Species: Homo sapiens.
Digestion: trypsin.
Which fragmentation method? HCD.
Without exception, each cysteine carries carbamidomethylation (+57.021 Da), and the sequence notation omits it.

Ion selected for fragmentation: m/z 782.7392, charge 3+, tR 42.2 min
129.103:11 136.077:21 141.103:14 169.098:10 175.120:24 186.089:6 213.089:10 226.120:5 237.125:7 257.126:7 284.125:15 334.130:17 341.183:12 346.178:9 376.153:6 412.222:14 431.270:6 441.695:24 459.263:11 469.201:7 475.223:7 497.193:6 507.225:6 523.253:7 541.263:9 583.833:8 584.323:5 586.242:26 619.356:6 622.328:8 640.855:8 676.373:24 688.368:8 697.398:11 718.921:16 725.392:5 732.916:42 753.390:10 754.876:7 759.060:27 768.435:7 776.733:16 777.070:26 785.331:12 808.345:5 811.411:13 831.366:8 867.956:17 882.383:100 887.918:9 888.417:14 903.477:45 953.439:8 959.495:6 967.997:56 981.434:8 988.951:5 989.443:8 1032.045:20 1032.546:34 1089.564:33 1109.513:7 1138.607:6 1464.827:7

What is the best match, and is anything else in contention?
APDKEAILRATANLPSYNMDR
Match confidence: high, 99%

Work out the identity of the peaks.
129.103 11 unassigned
136.077 21 imm. Y
141.103 14 a2
169.098 10 b2
175.120 24 y1
186.089 6 AN internal
213.089 10 PD internal
226.120 5 unassigned
237.125 7 unassigned
257.126 7 unassigned
284.125 15 b3
334.130 17 unassigned
341.183 12 PDK internal
346.178 9 unassigned
376.153 6 unassigned
412.222 14 b4
431.270 6 unassigned
441.695 24 y7^2
459.263 11 unassigned
469.201 7 unassigned
475.223 7 unassigned
497.193 6 unassigned
507.225 6 unassigned
523.253 7 b5-18
541.263 9 b5
583.833 8 b11^2
584.323 5 unassigned
586.242 26 unassigned
619.356 6 b12^2
622.328 8 unassigned
640.855 8 unassigned
676.373 24 b13^2
688.368 8 y18^3
697.398 11 unassigned
718.921 16 unassigned
725.392 5 b7
732.916 42 b14^2
753.390 10 unassigned
754.876 7 y13^2
759.060 27 y20^3
768.435 7 unassigned
776.733 16 prec-18^3
777.070 26 prec-17^3
785.331 12 y6
808.345 5 unassigned
811.411 13 y14^2
831.366 8 unassigned
867.956 17 y15^2
882.383 100 y7
887.918 9 unassigned
888.417 14 unassigned
903.477 45 y16^2
953.439 8 unassigned
959.495 6 unassigned
967.997 56 y17^2
981.434 8 unassigned
988.951 5 unassigned
989.443 8 unassigned
1032.045 20 y18^2
1032.546 34 y18^2+i
1089.564 33 y19^2
1109.513 7 y9
1138.607 6 unassigned
1464.827 7 b14